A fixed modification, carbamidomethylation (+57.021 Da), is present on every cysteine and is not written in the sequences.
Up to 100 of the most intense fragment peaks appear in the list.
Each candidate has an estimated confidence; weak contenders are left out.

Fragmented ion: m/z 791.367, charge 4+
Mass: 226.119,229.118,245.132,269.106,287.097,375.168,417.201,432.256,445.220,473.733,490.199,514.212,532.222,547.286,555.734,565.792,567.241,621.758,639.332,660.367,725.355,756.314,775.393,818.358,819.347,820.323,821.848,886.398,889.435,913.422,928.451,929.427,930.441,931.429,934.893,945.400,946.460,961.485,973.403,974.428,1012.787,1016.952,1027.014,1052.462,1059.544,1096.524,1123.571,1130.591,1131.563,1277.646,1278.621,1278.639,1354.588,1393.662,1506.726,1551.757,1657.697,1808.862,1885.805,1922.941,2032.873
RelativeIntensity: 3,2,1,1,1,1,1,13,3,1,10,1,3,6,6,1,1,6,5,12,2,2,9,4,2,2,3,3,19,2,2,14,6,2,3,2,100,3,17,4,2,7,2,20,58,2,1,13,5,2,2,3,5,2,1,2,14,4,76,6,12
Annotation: [(432.256, "y3"), (547.286, "y4"), (660.367, "y5"), (775.393, "y6"), (889.435, "y7"), (445.220, "y7^2"), (946.460, "y8"), (473.733, "y8^2"), (1059.544, "y9"), (1130.591, "y10"), (565.792, "y10^2"), (1277.646, "y11"), (639.332, "y11^2"), (1808.862, "y16"), (961.485, "y17^2"), (375.168, "b3"), (490.199, "b4"), (973.403, "b9"), (555.734, "b10^2"), (1354.588, "b12"), (1657.697, "b15"), (1885.805, "b17"), (2032.873, "b18"), (1016.952, "b18^2"), (1052.462, "b19^2"), (928.451, "y8-H2O"), (929.427, "y8-NH3"), (226.119, "b2-H2O"), (934.893, "b17-NH3^2"), (229.118, "int DL"), (245.132, "int MI"), (269.106, "int HM"), (287.097, "int GND"), (417.201, "int ITSD"), (1278.639, "y11 isotope")]
Best candidate: KDMDSGTTHHMITSDLDFAIGNDIDREK
Certainty: confident
Elemental formula: C131H208N38O49S2; Calculated monoisotopic mass: 3161.4394 Da; Bond coverage: 16 of 27; Taxon: Nitrososphaera viennensis; Residues the ladder does not order: K1-M3, S5-H9, T13-D15, L16-D17, R26-K28

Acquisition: The sample originates from Nitrososphaera viennensis EN76. Experimental condition: strain: EN76; material: cells; treatment: copper limitation (TETA chelator); time: 13 days; extract: TRIzol protein extract. The peptides result from digestion with trypsin. The peptides were measured on Q Exactive Plus. Note that fragments of known charge are reported as if singly charged.